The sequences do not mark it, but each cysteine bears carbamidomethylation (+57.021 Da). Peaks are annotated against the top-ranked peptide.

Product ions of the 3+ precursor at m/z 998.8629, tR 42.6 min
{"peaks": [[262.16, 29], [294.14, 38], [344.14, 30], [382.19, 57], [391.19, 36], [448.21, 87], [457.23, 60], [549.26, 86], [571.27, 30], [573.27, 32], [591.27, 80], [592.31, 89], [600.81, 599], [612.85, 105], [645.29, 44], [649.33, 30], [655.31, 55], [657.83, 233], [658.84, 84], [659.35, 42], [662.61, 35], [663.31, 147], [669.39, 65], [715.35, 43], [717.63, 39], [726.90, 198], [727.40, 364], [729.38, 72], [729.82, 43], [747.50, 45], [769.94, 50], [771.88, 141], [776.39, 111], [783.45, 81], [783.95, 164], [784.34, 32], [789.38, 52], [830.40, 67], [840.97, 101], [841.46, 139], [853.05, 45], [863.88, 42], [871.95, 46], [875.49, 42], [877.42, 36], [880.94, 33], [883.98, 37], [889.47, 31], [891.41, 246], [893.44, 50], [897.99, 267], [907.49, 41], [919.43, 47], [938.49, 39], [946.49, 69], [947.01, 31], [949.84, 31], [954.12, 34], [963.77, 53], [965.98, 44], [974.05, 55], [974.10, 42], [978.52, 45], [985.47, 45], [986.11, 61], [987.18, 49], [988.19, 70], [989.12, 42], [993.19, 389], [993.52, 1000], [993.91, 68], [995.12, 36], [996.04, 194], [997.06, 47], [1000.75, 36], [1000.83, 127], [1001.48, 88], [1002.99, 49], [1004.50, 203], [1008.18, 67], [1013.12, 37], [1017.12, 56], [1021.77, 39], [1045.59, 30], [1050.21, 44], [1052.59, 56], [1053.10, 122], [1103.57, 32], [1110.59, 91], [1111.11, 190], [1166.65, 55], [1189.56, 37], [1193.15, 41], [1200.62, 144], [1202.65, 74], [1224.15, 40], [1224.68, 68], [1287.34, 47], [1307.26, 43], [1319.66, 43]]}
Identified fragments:
262.16 → y2
391.19 → y3
448.21 → y4
549.26 → y5
663.31 → y6
776.39 → y7
891.41 → y8
1004.50 → y9
1103.57 → y10
1200.62 → y11
600.81 → y11(2+)
657.83 → y12(2+)
715.35 → y13(2+)
771.88 → y14(2+)
1202.65 → y22(2+)
949.84 → y26(3+)
591.27 → b5
1224.68 → b11
612.85 → b11(2+)
669.39 → b12(2+)
726.90 → b13(2+)
783.45 → b14(2+)
840.97 → b15(2+)
897.99 → b16(2+)
996.04 → b18(2+)
1052.59 → b19(2+)
1166.65 → b21(2+)
645.29 → y6-H2O
592.31 → y11-NH3(2+)
649.33 → y12-NH3(2+)
877.42 → y16-NH3(2+)
573.27 → b5-H2O
889.47 → b16-NH3(2+)
993.19 → precursor-NH3(3+)
344.14 → DID internal
457.23 → IDID internal
993.52 → precursor-NH3(3+) 13C
1053.10 → b19(2+) 13C
Leading candidate: FETNVPKPVIVIDIDNPVLDLNTGESR
Posterior probability: 99%
Mods: none | Chemical formula: C133H216N34O44 | Precursor mass error: -1.4 ppm | Matched intensity: 59% | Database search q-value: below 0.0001 | Order not shown by the fragments: E2-V5, P6-V11, S26-R27

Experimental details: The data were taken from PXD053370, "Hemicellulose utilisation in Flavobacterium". Biological source: Flavobacterium sp. F52. Sample conditions: strain: DSM2064 (UW101); material: whole cells; medium: minimal A medium with glucose. Digest: trypsin. For these measurements the instrument was Orbitrap Fusion.